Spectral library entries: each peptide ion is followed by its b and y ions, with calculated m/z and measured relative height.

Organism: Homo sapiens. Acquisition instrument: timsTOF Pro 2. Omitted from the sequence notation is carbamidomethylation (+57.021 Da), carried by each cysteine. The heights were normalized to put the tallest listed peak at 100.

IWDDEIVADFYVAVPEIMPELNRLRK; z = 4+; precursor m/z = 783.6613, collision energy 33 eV
m_z=415.198 intensity=63 ann=b3
m_z=635.377 intensity=64 ann=y10 2+
m_z=659.267 intensity=70 ann=b5
m_z=748.424 intensity=100 ann=y12 2+
m_z=772.351 intensity=70 ann=b6
m_z=797.958 intensity=66 ann=y13 2+
m_z=833.477 intensity=84 ann=y14 2+
m_z=883.011 intensity=82 ann=y15 2+
m_z=942.457 intensity=49 ann=b8
m_z=964.543 intensity=78 ann=y16 2+
m_z=1038.077 intensity=59 ann=y17 2+
m_z=1095.591 intensity=31 ann=y18 2+
m_z=1131.109 intensity=78 ann=y19 2+
m_z=1180.643 intensity=67 ann=y20 2+
m_z=1204.552 intensity=64 ann=b10
m_z=1367.615 intensity=30 ann=b11
m_z=1416.734 intensity=51 ann=y24 2+
m_z=1466.684 intensity=25 ann=b12

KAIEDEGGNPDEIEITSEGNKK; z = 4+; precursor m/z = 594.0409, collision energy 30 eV
m_z=313.223 intensity=58 ann=b3
m_z=382.201 intensity=21 ann=y7 2+
m_z=438.743 intensity=26 ann=y8 2+
m_z=442.266 intensity=25 ann=b4
m_z=457.714 intensity=45 ann=b9 2+
m_z=503.264 intensity=32 ann=y9 2+
m_z=557.293 intensity=18 ann=b5
m_z=559.806 intensity=24 ann=y10 2+
m_z=575.315 intensity=33 ann=y5
m_z=624.328 intensity=35 ann=y11 2+
m_z=662.347 intensity=15 ann=y6
m_z=681.841 intensity=20 ann=y12 2+
m_z=686.336 intensity=31 ann=b6
m_z=730.367 intensity=100 ann=y13 2+
m_z=743.357 intensity=6 ann=b7
m_z=763.394 intensity=68 ann=y7
m_z=787.389 intensity=16 ann=y14 2+
m_z=800.378 intensity=29 ann=b8
m_z=844.410 intensity=27 ann=y16 2+
m_z=876.479 intensity=15 ann=y8
m_z=914.421 intensity=33 ann=b9
m_z=964.442 intensity=14 ann=b18 2+
m_z=966.445 intensity=29 ann=y18 2+
m_z=1005.521 intensity=11 ann=y9
m_z=1118.605 intensity=9 ann=y10
m_z=1362.675 intensity=5 ann=y12

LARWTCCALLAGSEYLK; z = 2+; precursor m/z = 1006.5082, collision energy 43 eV
m_z=423.260 intensity=100 ann=y3
m_z=696.356 intensity=35 ann=y6
m_z=880.477 intensity=62 ann=y8
m_z=993.562 intensity=37 ann=y9
m_z=1019.455 intensity=48 ann=b8
m_z=1589.756 intensity=38 ann=b14

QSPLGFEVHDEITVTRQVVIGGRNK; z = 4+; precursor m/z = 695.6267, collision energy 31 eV
m_z=322.696 intensity=30 ann=y6 2+
m_z=531.300 intensity=33 ann=y5
m_z=614.368 intensity=23 ann=y11 2+
m_z=644.384 intensity=34 ann=y6
m_z=663.902 intensity=58 ann=y12 2+
m_z=714.426 intensity=81 ann=y13 2+
m_z=759.367 intensity=54 ann=b7
m_z=770.968 intensity=98 ann=y14 2+
m_z=776.886 intensity=19 ann=b14 2+
m_z=842.521 intensity=49 ann=y8
m_z=893.003 intensity=74 ann=y16 2+
m_z=961.532 intensity=100 ann=y17 2+
m_z=1011.066 intensity=48 ann=y18 2+
m_z=1177.632 intensity=28 ann=y21 2+
m_z=1669.971 intensity=5 ann=y15

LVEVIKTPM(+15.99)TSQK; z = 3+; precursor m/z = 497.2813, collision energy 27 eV
m_z=275.171 intensity=42 ann=y2
m_z=342.202 intensity=88 ann=b3
m_z=362.203 intensity=61 ann=y3
m_z=468.745 intensity=50 ann=y8 2+
m_z=525.287 intensity=66 ann=y9 2+
m_z=574.821 intensity=70 ann=y10 2+
m_z=610.286 intensity=67 ann=y5
m_z=639.342 intensity=100 ann=y11 2+
m_z=672.366 intensity=53 ann=b12 2+
m_z=688.876 intensity=55 ann=y12 2+
m_z=707.339 intensity=28 ann=y6
m_z=808.387 intensity=29 ann=y7
m_z=936.482 intensity=23 ann=y8
m_z=1049.566 intensity=35 ann=y9

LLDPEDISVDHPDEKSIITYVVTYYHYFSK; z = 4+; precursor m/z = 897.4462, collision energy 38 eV
m_z=227.175 intensity=76 ann=b2
m_z=342.202 intensity=26 ann=b3
m_z=544.277 intensity=48 ann=y4
m_z=554.759 intensity=100 ann=y8 2+
m_z=681.336 intensity=39 ann=y5
m_z=898.967 intensity=85 ann=y14 2+
m_z=1207.578 intensity=35 ann=y9
m_z=1570.758 intensity=5 ann=y12

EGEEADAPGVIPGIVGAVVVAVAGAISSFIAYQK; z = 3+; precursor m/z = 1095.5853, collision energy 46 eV
m_z=438.235 intensity=92 ann=y3
m_z=509.272 intensity=79 ann=y4
m_z=516.194 intensity=68 ann=b5
m_z=631.221 intensity=42 ann=b6
m_z=702.258 intensity=72 ann=b7
m_z=856.332 intensity=39 ann=b9
m_z=856.456 intensity=69 ann=y7
m_z=943.488 intensity=42 ann=y8
m_z=955.400 intensity=23 ann=b10
m_z=1056.572 intensity=98 ann=y9
m_z=1068.484 intensity=56 ann=b11
m_z=1109.136 intensity=59 ann=y23 2+
m_z=1127.609 intensity=56 ann=y10
m_z=1184.631 intensity=100 ann=y11
m_z=1255.668 intensity=39 ann=y12
m_z=1335.643 intensity=63 ann=b14
m_z=1354.737 intensity=8 ann=y13
m_z=1425.774 intensity=66 ann=y14
m_z=1434.711 intensity=62 ann=b15
m_z=1491.733 intensity=51 ann=b16
m_z=1524.842 intensity=21 ann=y15

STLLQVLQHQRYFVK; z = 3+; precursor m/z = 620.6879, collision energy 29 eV
m_z=302.171 intensity=39 ann=b3
m_z=356.711 intensity=26 ann=y5 2+
m_z=415.255 intensity=19 ann=b4
m_z=420.740 intensity=35 ann=y6 2+
m_z=489.269 intensity=29 ann=y7 2+
m_z=543.314 intensity=16 ann=b5
m_z=553.299 intensity=38 ann=y8 2+
m_z=609.841 intensity=58 ann=y9 2+
m_z=642.382 intensity=26 ann=b6
m_z=659.375 intensity=47 ann=y10 2+
m_z=712.414 intensity=35 ann=y5
m_z=723.404 intensity=100 ann=y11 2+
m_z=734.407 intensity=14 ann=b12 2+
m_z=779.946 intensity=78 ann=y12 2+
m_z=807.941 intensity=30 ann=b13 2+
m_z=836.488 intensity=47 ann=y13 2+
m_z=840.473 intensity=28 ann=y6
m_z=857.475 intensity=27 ann=b14 2+
m_z=887.012 intensity=24 ann=y14 2+
m_z=977.532 intensity=15 ann=y7
m_z=1105.590 intensity=3 ann=y8

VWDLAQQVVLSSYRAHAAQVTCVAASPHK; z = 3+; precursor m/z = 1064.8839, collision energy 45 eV
m_z=401.182 intensity=55 ann=b3
m_z=468.257 intensity=43 ann=y4
m_z=585.303 intensity=40 ann=b5
m_z=869.430 intensity=68 ann=y8
m_z=940.489 intensity=54 ann=b8
m_z=963.005 intensity=55 ann=b17 2+
m_z=970.477 intensity=81 ann=y9
m_z=998.524 intensity=50 ann=b18 2+
m_z=1021.005 intensity=100 ann=y19 2+
m_z=1039.557 intensity=41 ann=b9
m_z=1077.547 intensity=53 ann=y20 2+
m_z=1127.082 intensity=63 ann=y21 2+
m_z=1454.248 intensity=36 ann=y27 2+

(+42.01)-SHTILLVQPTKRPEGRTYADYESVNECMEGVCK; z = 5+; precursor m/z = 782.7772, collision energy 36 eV
m_z=267.109 intensity=25 ann=b2
m_z=307.143 intensity=62 ann=y2
m_z=354.208 intensity=23 ann=b6 2+
m_z=362.162 intensity=22 ann=y6 2+
m_z=368.156 intensity=36 ann=b3
m_z=406.212 intensity=25 ann=y3
m_z=442.177 intensity=25 ann=y7 2+
m_z=463.233 intensity=66 ann=y4
m_z=481.241 intensity=52 ann=b4
m_z=506.698 intensity=21 ann=y8 2+
m_z=563.720 intensity=25 ann=y9 2+
m_z=592.276 intensity=75 ann=y5
m_z=594.325 intensity=52 ann=b5
m_z=613.254 intensity=25 ann=y10 2+
m_z=707.409 intensity=31 ann=b6
m_z=723.316 intensity=100 ann=y6
m_z=806.477 intensity=21 ann=b7
m_z=821.967 intensity=28 ann=b14 2+
m_z=883.347 intensity=97 ann=y7
m_z=934.536 intensity=21 ann=b8
m_z=1012.390 intensity=30 ann=y8
m_z=1060.584 intensity=24 ann=b18 2+
m_z=1126.433 intensity=43 ann=y9
m_z=1153.616 intensity=21 ann=b20 2+
m_z=1225.501 intensity=28 ann=y10
m_z=1299.669 intensity=20 ann=b22 2+
m_z=1343.185 intensity=24 ann=b23 2+

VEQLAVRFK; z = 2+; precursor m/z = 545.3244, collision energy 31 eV
m_z=229.118 intensity=5 ann=b2
m_z=294.181 intensity=22 ann=y2
m_z=357.177 intensity=47 ann=b3
m_z=450.282 intensity=25 ann=y3
m_z=470.261 intensity=12 ann=b4
m_z=541.298 intensity=11 ann=b5
m_z=549.351 intensity=22 ann=y4
m_z=620.388 intensity=100 ann=y5
m_z=640.366 intensity=23 ann=b6
m_z=733.472 intensity=60 ann=y6
m_z=796.468 intensity=5 ann=b7
m_z=861.531 intensity=65 ann=y7
m_z=943.536 intensity=10 ann=b8
m_z=990.573 intensity=11 ann=y8

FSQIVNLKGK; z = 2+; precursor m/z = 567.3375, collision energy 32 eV
m_z=332.229 intensity=39 ann=y3
m_z=363.166 intensity=32 ann=b3
m_z=445.313 intensity=23 ann=y4
m_z=476.250 intensity=29 ann=b4
m_z=559.356 intensity=55 ann=y5
m_z=575.319 intensity=23 ann=b5
m_z=658.425 intensity=100 ann=y6
m_z=689.362 intensity=37 ann=b6
m_z=771.509 intensity=95 ann=y7
m_z=802.446 intensity=45 ann=b7
m_z=899.567 intensity=48 ann=y8
m_z=930.541 intensity=41 ann=b8
m_z=986.599 intensity=32 ann=y9
m_z=987.562 intensity=26 ann=b9

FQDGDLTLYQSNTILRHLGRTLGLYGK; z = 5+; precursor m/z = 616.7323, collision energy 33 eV
m_z=276.134 intensity=70 ann=b2
m_z=367.198 intensity=24 ann=y3
m_z=391.161 intensity=16 ann=b3
m_z=448.183 intensity=38 ann=b4
m_z=454.272 intensity=3 ann=y8 2+
m_z=480.282 intensity=16 ann=y4
m_z=537.303 intensity=32 ann=y5
m_z=539.324 intensity=23 ann=y10 2+
m_z=563.210 intensity=100 ann=b5
m_z=607.854 intensity=19 ann=y11 2+
m_z=650.387 intensity=6 ann=y6
m_z=676.294 intensity=14 ann=b6
m_z=685.904 intensity=22 ann=y12 2+
m_z=742.446 intensity=14 ann=y13 2+
m_z=751.435 intensity=13 ann=y7
m_z=777.341 intensity=50 ann=b7
m_z=798.988 intensity=18 ann=y14 2+
m_z=849.512 intensity=26 ann=y15 2+
m_z=890.425 intensity=28 ann=b8
m_z=906.534 intensity=32 ann=y16 2+
m_z=907.536 intensity=21 ann=y8
m_z=950.050 intensity=96 ann=y17 2+
m_z=964.557 intensity=9 ann=y9
m_z=1014.079 intensity=40 ann=y18 2+
m_z=1053.489 intensity=13 ann=b9
m_z=1077.641 intensity=22 ann=y10
m_z=1095.611 intensity=48 ann=y19 2+
m_z=1202.677 intensity=14 ann=y21 2+
m_z=1214.700 intensity=10 ann=y11
m_z=1215.630 intensity=20 ann=b21 2+
m_z=1402.756 intensity=9 ann=y25 2+